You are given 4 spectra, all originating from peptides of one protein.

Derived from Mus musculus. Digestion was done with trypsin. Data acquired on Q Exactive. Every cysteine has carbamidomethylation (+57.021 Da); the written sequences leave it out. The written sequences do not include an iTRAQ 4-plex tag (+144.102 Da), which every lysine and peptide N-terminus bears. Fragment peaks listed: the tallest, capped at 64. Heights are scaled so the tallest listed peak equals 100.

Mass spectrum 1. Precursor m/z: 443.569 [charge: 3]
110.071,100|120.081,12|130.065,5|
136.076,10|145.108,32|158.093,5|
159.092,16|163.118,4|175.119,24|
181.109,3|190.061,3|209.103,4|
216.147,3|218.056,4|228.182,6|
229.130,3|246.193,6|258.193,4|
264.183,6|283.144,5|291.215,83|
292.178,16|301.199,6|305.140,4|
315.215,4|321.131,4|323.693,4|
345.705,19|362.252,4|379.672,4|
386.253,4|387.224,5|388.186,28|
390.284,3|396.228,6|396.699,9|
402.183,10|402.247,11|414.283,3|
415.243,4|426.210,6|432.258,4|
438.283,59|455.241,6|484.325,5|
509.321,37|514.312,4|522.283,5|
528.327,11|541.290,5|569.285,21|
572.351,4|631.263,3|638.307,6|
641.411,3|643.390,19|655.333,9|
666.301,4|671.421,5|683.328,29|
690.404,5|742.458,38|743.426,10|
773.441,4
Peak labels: 291.215 -> y1 +K, 438.283 -> y2 +F, 509.321 -> y3 +A, 323.693 -> y4^2 +H, 292.178 -> b1 +F, 455.241 -> b2 +Y, 569.285 -> b3 +N, 683.328 -> b4 +N, 666.301 -> b4-17, 402.183 -> b5-17^2, 264.183 -> a1, 541.290 -> a3, 655.333 -> a4, 181.109 -> int. HA-28, 209.103 -> int. HA, 110.071 -> immonium H, 120.081 -> immonium F, 136.076 -> immonium Y, 145.108 -> whole tag
Leading candidate: FYNNHAFK - confident, 99%

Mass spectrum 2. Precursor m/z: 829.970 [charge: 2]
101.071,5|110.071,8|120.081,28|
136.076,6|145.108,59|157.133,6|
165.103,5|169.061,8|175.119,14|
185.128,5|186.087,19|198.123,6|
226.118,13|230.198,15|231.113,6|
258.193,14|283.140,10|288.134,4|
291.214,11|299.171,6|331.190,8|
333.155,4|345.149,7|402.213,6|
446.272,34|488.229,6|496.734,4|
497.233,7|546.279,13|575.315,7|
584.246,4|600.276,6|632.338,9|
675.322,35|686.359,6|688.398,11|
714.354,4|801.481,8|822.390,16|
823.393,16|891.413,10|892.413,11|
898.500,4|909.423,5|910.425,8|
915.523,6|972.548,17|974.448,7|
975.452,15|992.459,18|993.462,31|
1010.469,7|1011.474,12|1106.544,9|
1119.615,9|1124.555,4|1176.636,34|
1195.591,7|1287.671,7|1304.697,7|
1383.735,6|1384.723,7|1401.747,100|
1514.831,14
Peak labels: 175.119 -> y1 +R, 446.272 -> y4 +GLT, 575.315 -> y5 +E, 688.398 -> y6 +L, 801.481 -> y7 +L, 915.523 -> y8 +N, 972.548 -> y9 +G, 1119.615 -> y10 +F, 1176.636 -> y11 +G, 1304.697 -> y12 +Q, 1401.747 -> y13 +P, 258.193 -> b1 +I, 898.500 -> y8-17, 1287.671 -> y12-17, 1383.735 -> y13-18, 1384.723 -> y13-17, 230.198 -> a1, 186.087 -> int. QG, 198.123 -> int. PQ-28, 226.118 -> int. PQ, 283.140 -> int. PQG, 333.155 -> int. QGF, 101.071 -> immonium Q, 120.081 -> immonium F, 145.108 -> whole tag
Leading candidate: IPQGFGNLLEGLTR - confident, 99%

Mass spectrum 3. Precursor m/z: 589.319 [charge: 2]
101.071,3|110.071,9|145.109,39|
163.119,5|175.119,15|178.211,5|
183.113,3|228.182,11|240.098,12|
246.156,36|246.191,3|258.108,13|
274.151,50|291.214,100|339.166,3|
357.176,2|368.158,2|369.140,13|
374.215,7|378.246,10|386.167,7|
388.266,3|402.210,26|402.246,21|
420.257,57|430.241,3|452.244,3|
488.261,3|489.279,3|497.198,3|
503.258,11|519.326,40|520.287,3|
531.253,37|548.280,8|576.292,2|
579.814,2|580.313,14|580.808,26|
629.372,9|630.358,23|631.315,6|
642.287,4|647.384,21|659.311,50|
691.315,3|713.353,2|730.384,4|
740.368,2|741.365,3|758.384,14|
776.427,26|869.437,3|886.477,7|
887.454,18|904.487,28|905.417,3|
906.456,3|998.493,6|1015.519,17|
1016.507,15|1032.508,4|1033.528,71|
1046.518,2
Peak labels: 291.214 -> y1 +K, 420.257 -> y2 +E, 519.326 -> y3 +V, 647.384 -> y4 +Q, 776.427 -> y5 +E, 904.487 -> y6 +Q, 274.151 -> b1 +E, 402.210 -> b2 +Q, 531.253 -> b3 +E, 659.311 -> b4 +Q, 758.384 -> b5 +V, 402.246 -> y2-18, 629.372 -> y4-18, 630.358 -> y4-17, 886.477 -> y6-18, 887.454 -> y6-17, 642.287 -> b4-17, 740.368 -> b5-18, 246.156 -> a1, 374.215 -> a2, 503.258 -> a3, 631.315 -> a4, 730.384 -> a5, 580.313 -> prec-18^2, 580.808 -> prec-17^2, 240.098 -> int. QE-18, 258.108 -> int. QE, 339.166 -> int. EQV-18, 357.176 -> int. EQV, 368.158 -> int. QEQ-18, 386.167 -> int. QEQ, 101.071 -> immonium Q, 145.109 -> whole tag
Leading candidate: EQEQVEK - confident, 99%

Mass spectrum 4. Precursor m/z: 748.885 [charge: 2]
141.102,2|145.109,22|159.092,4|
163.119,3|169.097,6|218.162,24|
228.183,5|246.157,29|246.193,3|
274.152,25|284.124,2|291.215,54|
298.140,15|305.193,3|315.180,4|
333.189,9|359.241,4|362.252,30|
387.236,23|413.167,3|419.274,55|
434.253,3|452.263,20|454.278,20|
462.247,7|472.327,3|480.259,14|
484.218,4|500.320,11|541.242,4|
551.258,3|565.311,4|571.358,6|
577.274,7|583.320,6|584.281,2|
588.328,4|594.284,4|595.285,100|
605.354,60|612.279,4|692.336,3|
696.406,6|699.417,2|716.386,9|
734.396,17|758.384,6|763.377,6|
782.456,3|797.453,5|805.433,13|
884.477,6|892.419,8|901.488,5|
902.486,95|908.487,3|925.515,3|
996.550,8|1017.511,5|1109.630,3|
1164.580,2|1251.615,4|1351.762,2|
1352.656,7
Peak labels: 291.215 -> y1 +K, 362.252 -> y2 +A, 419.274 -> y3 +G, 605.354 -> y4 +W, 734.396 -> y5 +E, 805.433 -> y6 +A, 902.486 -> y7 +P, 1017.511 -> y8 +D, 1164.580 -> y9 +F, 1251.615 -> y10 +S, 246.157 -> b1 +T, 333.189 -> b2 +S, 480.259 -> b3 +F, 595.285 -> b4 +D, 692.336 -> b5 +P, 763.377 -> b6 +A, 892.419 -> b7 +E, 588.328 -> y4-17, 716.386 -> y5-18, 884.477 -> y7-18, 315.180 -> b2-18, 462.247 -> b3-18, 577.274 -> b4-18, 218.162 -> a1, 305.193 -> a2, 452.263 -> a3, 141.102 -> int. PA-28, 169.097 -> int. PA, 284.124 -> int. DPA, 298.140 -> int. PAE, 413.167 -> int. DPAE, 484.218 -> int. PAEW, 541.242 -> int. PAEWG, 612.279 -> int. PAEWGA, 159.092 -> immonium W, 145.109 -> whole tag
Leading candidate: TSFDPAEWGAK - confident, 99%

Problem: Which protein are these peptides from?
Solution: Sperm surface protein Sp17 (Spa17, Q62252).

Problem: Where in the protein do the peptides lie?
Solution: IPQGFGNLLEGLTR (12-25), TSFDPAEWGAK (53-63), FYNNHAFK (68-75), EQEQVEK (76-82).

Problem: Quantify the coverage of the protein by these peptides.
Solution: They cover 27% of the protein, 40 of its 149 residues.